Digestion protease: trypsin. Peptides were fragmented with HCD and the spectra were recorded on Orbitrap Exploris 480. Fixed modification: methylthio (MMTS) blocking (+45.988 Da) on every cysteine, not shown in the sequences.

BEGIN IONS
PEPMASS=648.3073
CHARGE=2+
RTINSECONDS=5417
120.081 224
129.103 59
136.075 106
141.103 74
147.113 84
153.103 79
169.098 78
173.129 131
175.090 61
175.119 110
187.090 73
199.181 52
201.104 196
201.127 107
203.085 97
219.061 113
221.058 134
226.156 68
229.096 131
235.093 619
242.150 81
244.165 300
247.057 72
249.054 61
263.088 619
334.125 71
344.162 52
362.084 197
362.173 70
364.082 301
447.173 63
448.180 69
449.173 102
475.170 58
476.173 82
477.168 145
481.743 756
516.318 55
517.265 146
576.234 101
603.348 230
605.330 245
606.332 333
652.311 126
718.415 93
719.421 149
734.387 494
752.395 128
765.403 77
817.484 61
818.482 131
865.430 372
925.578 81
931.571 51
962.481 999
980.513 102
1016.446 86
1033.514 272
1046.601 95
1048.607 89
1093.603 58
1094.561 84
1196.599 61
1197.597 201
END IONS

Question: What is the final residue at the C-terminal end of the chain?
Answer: Arginine (R)

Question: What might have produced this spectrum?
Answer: CLAPMMSEVIR
Confidence in the match: confident, 99%
Close rivals: none

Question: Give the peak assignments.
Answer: [(962.48, "y8"), (481.74, "y8^2"), (263.09, "b2"), (235.09, "a2"), (734.39, "y6"), (865.43, "y7"), (1033.51, "y9"), (603.35, "y5"), (517.27, "y9^2"), (175.12, "y1"), (169.10, "int AP"), (141.10, "int AP-CO"), (334.13, "b3"), (447.17, "int PMMS"), (516.32, "y4")]

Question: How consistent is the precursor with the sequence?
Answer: Error +7.3 ppm vs. calculated m/z 648.3026.